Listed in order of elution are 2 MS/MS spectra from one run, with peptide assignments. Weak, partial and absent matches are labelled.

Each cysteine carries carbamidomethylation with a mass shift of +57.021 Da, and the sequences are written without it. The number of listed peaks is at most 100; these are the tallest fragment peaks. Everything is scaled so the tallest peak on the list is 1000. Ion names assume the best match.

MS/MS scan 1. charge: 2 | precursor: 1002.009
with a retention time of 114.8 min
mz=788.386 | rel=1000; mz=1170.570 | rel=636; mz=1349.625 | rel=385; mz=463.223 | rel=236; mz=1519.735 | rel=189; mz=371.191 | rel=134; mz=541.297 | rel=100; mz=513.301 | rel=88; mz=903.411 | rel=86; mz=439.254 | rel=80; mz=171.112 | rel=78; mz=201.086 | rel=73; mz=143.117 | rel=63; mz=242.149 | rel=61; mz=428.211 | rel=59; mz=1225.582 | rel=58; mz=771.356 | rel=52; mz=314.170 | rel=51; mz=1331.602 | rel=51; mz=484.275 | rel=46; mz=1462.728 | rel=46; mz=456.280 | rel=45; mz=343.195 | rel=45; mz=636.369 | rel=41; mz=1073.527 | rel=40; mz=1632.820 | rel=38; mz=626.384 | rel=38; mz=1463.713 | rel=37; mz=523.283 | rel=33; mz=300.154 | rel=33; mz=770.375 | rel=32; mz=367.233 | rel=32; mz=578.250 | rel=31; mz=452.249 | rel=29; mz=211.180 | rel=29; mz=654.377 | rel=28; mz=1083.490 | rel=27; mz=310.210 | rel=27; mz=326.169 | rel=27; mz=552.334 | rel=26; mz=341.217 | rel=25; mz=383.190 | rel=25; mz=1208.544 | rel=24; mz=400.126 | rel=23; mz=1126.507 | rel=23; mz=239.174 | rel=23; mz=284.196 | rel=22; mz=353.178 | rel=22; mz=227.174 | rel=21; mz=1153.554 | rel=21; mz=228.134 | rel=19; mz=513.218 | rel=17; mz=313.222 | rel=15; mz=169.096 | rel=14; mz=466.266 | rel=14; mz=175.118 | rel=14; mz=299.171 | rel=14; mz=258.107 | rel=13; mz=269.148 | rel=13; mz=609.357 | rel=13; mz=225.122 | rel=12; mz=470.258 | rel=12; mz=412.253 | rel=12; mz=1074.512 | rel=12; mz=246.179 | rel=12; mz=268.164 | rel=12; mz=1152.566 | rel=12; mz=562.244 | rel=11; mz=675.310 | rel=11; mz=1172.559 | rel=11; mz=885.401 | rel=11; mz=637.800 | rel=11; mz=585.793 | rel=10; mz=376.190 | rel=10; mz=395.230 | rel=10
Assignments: -
Candidates: no confident match
Observed mass: 2002.003 Da

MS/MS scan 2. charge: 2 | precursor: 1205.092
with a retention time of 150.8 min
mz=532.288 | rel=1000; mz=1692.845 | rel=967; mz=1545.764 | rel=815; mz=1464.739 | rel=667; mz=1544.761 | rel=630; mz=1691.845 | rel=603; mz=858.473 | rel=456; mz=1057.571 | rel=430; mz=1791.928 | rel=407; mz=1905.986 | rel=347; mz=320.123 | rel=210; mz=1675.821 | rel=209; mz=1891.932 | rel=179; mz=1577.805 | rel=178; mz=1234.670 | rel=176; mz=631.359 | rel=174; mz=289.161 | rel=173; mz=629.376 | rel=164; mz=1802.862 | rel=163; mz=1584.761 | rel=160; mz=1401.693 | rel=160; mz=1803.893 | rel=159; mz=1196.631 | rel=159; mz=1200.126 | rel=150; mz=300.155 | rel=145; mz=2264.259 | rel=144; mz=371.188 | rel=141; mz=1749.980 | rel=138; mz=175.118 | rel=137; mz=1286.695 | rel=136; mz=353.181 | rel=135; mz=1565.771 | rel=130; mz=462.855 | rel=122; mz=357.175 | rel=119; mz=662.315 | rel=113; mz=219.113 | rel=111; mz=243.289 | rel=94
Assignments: y1 = 175.118 | y2 = 289.161 | b3 = 300.155 | b4-H2O = 353.181 | internal-LDQ = 357.175 | b4 = 371.188 | y5 = 629.376 | y7 = 858.473 | y9 = 1057.571 | y14 = 1544.761 | y14 M+1 = 1545.764 | y16-NH3 = 1802.862
Candidates:
  EVAAFAQFGSDLDQATQNLLNR via the M+1 peak (70%)
  EVAAFAQ[Deamidated]FGSDLDQATQNLLNR (15%)
Observed mass: 2408.169 Da (M+1 peak)

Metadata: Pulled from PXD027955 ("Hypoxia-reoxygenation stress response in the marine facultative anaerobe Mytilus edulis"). organism=Mytilus edulis. Protein digestion was performed with trypsin. Acquisition was done on Q Exactive.